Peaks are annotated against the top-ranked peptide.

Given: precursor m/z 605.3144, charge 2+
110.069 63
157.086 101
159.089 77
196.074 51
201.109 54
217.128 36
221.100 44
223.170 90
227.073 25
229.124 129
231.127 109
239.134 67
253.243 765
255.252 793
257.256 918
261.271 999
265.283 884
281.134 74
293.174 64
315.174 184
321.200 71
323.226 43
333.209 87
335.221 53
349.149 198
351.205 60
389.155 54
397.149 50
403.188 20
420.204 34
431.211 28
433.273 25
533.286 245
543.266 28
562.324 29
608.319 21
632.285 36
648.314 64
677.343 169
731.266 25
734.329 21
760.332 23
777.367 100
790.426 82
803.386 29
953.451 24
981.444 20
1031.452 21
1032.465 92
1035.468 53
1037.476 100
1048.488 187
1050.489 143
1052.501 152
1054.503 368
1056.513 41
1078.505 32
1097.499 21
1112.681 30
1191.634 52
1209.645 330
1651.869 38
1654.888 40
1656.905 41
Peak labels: 420.204 y3, 533.286 y4, 648.314 y5, 433.273 b1, 677.343 b3, 790.426 b4, 760.332 y6-17
Proposed peptides: {"[+304.2071]-QEDIMNR": "90%"}
Modified residues: a TMTpro tag on the N-terminus
Elemental formula: C43[13C]7H85N13[15N]2O17S
Monoisotopic mass: 1208.6144 Da
Precursor mass error: -0.1 ppm
Matched intensity: 7%
Bonds covered: 4 of 6
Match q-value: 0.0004
Measured neutral mass: 1208.614 Da
Residues whose order the peaks leave open: M5-R7

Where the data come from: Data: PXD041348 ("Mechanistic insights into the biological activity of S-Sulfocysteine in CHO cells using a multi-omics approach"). Source species: Cricetulus griseus. Experimental condition: run type: fraction series; strain: CHO-K1 GS; material: cells; extract: tryptic peptides, high pH reversed-phase fraction; fraction: fraction 1. Digestion enzyme: trypsin. The peptides were measured on timsTOF Pro.